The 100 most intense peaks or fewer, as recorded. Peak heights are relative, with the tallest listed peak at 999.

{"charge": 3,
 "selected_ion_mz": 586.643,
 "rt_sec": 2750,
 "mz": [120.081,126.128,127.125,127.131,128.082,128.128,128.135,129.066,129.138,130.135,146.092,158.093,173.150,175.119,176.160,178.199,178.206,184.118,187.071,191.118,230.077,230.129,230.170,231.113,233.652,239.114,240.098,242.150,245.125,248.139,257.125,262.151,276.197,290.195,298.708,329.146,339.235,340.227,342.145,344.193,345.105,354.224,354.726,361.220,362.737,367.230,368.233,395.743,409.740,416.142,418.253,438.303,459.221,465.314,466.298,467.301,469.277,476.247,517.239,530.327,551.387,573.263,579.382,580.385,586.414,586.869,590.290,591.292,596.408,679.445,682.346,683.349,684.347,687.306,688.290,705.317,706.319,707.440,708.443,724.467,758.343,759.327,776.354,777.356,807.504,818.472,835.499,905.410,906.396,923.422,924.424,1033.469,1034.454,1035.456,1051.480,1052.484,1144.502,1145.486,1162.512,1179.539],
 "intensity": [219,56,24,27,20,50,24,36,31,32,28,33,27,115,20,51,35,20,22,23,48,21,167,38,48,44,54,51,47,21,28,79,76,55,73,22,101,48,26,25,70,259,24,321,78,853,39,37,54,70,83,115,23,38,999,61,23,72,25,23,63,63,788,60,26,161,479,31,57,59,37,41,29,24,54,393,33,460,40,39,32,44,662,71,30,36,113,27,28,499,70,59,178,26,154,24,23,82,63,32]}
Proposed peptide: [TMT6plex]-HVLQQFADNDVSR (99%)
Mods: a TMT 6/10/11-plex tag on the N-terminus
Calculated mass: 1756.9059 Da
Intensity explained: 87%
Cleavages seen: 12 of 12
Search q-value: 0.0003
Source protein: Peroxisomal multifunctional enzyme type 2 (Hsd17b4, P51660)
Neutral mass: 1756.907 Da
Order taken from the database: none
Annotation: 120.081 (imm. F), 126.128 (tag reporter), 127.125 (tag reporter), 127.131 (tag reporter), 128.128 (tag reporter), 128.135 (tag reporter), 129.138 (tag reporter), 130.135 (tag reporter), 158.093 (y1-NH3), 175.119 (y1), 184.118 (b1 2+), 187.071 (int AD), 230.077 (int DN), 230.170 (tag ion), 233.652 (b2 2+), 242.150 (int LQ), 245.125 (y2-NH3), 257.125 (int QQ), 262.151 (y2), 290.195 (b3 2+), 329.146 (int NDV), 339.235 (a1), 344.193 (y3-NH3), 345.105 (int DND), 354.224 (b4 2+), 354.726 (b4 2+ isotope), 361.220 (y3), 367.230 (b1), 368.233 (b1 isotope), 409.740 (b5-NH3 2+), 416.142 (int ADND), 418.253 (b5 2+), 438.303 (a2), 459.221 (y4-NH3), 466.298 (b2), 467.301 (b2 isotope), 469.277 (int VLQQ), 476.247 (y4), 517.239 (y9-H2O 2+), 551.387 (a3), 573.263 (y5-NH3), 579.382 (b3), 580.385 (b3 isotope), 590.290 (y5), 591.292 (y5 isotope), 679.445 (a4), 687.306 (y6-H2O), 688.290 (y6-NH3), 705.317 (y6), 706.319 (y6 isotope), 707.440 (b4), 708.443 (b4 isotope), 758.343 (y7-H2O), 759.327 (y7-NH3), 776.354 (y7), 777.356 (y7 isotope), 807.504 (a5), 818.472 (b5-NH3), 835.499 (b5), 905.410 (y8-H2O), 906.396 (y8-NH3), 923.422 (y8), 924.424 (y8 isotope), 1033.469 (y9-H2O), 1034.454 (y9-NH3), 1035.456 (y9-NH3 isotope), 1051.480 (y9), 1052.484 (y9 isotope), 1162.512 (y10-NH3), 1179.539 (y10)

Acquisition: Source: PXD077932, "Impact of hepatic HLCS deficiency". The sample under study is from Mus musculus. Sample conditions: run type: fraction series; material: liver; genotype: Hlcs floxed; time: 24 h fasted; tmt mix: eGFP-injected control and iCre-injected Hlcs liver knockout; fraction: 3. The protease used was trypsin. The spectra come from Orbitrap Fusion Lumos, and fragmentation was by HCD.